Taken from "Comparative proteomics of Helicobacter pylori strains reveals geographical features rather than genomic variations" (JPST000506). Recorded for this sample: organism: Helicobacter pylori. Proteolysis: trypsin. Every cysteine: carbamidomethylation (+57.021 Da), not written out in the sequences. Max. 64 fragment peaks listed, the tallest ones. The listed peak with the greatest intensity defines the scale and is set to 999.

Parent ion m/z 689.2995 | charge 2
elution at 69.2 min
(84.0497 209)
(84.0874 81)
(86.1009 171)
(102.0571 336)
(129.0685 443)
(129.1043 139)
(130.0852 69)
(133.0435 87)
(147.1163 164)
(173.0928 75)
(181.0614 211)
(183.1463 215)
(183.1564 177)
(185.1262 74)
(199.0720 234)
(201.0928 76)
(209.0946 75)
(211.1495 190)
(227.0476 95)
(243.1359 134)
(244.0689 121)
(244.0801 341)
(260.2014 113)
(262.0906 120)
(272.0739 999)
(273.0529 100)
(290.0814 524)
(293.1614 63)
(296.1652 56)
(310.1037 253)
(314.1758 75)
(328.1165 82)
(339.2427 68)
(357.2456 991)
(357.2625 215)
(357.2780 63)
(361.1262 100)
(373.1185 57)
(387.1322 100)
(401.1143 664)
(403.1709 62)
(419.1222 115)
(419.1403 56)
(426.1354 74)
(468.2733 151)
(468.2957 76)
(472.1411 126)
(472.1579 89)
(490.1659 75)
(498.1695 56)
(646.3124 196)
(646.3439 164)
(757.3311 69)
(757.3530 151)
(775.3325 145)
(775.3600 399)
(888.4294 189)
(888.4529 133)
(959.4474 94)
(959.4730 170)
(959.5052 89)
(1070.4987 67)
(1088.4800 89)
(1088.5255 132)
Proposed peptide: ECEAIECEPIK (prob. 99%)
Molecular formula: C56H92N14O22S2 | Theoretical neutral mass: 1376.5952 Da | Intensity explained: 48% | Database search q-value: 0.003 | Protein: NADH dehydrogenase (BIZ48_04810, A0A1Q9J9H5) | Protein positions: 729-739 | Protein's organism: Helicobacter pylori
Fragment matches:
  130.0852 y1-NH3
  133.0435 C(cam) immonium
  185.1262 int. AI
  260.2014 y2
  262.0906 a2
  272.0739 b2-H2O
  290.0814 b2
  357.2456 y3
  387.1322 int. CEP
  401.1143 b3-H2O
  419.1222 b3
  468.2733 y4-H2O
  472.1579 b4-H2O
  490.1659 b4
  646.3124 y5
  757.3530 y6-H2O
  775.3600 y6
  888.4529 y7
  959.4730 y8
  1070.4987 y9-H2O
  1088.5255 y9